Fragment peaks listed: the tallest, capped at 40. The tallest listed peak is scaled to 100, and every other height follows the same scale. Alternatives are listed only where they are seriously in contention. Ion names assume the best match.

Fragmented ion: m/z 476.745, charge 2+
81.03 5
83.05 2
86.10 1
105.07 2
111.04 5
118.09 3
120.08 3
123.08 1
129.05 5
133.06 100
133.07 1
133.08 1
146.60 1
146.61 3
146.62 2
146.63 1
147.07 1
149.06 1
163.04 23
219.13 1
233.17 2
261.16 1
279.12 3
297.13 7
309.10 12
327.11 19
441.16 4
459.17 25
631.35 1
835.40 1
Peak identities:
y1 +V	118.09
y2 +T	219.13
b2 +FL	261.16
b6	631.35
b8 +CT	835.40
a2	233.17
imm L/I	86.10
imm F	120.08
Likeliest peptide: FLVDGVCTV (prob. 90%)
Modified residues: none
Matched intensity: 6%
Bonds covered: 4 of 8
Taxon: Homo sapiens
Neutral mass: 951.475 Da
Residues the ladder does not order: F1-L2, V3-V6

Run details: Sample source (organism): Homo sapiens. Conditions of this sample: run type: fraction series; strain: SK-N-MC expressing HLA-A*02:01; material: cells; health: Ewing sarcoma; treatment: interferon gamma; dose: 100 IU/mL; time: 24 h; extract: HLA class I peptides (bb7.2 immunoprecipitation); fraction: 2. The samples were not digested with a protease. Instrument: Orbitrap Fusion (fragmentation by HCD).